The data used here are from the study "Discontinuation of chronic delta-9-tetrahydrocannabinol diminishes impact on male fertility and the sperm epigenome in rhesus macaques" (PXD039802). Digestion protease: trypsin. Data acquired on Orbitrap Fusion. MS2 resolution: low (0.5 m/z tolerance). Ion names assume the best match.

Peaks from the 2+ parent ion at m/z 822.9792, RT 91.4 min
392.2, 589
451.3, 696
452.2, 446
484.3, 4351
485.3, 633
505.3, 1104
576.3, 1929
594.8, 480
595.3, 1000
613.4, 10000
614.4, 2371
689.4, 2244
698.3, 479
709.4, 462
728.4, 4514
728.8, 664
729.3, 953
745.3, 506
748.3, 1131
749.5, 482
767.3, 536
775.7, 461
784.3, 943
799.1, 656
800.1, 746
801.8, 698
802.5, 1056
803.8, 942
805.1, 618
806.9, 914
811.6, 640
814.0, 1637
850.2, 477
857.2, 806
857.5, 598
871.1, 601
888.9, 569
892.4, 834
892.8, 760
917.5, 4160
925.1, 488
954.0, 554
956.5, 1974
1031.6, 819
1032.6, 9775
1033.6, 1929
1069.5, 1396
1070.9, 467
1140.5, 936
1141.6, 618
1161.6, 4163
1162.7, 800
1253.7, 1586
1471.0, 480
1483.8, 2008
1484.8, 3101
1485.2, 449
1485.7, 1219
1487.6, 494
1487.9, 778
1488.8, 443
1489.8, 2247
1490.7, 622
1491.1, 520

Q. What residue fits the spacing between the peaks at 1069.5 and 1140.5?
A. Observed 71.0, residue mass 71.0, matched to alanine (A).

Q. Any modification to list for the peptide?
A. Yes, this peptide has a TMTpro tag on the N-terminus.

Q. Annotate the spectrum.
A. 484.3: y4, 613.4: y5, 728.4: y6, 956.5: y8, 1069.5: y9, 1140.5: y10, 1253.7: y11, 392.2: b1, 505.3: b2, 576.3: b3, 689.4: b4, 802.5: b5, 917.5: b6, 1032.6: b7, 1161.6: b8, 595.3: y5-H2O, 814.0: p-H2O++, 485.3: y4 isotope, 614.4: y5 isotope, 1033.6: b7 isotope, 1141.6: y10 isotope, 1162.7: b8 isotope

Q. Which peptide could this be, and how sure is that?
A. [TMTpro]-SLAILDDEPVIR
Conf.: confident, 99%

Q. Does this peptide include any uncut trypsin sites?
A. There are none.

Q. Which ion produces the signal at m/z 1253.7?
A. The peak at m/z 1253.7 comes from y11, that is, the last 11 residues (LAILDDEPVIR), charge 1+.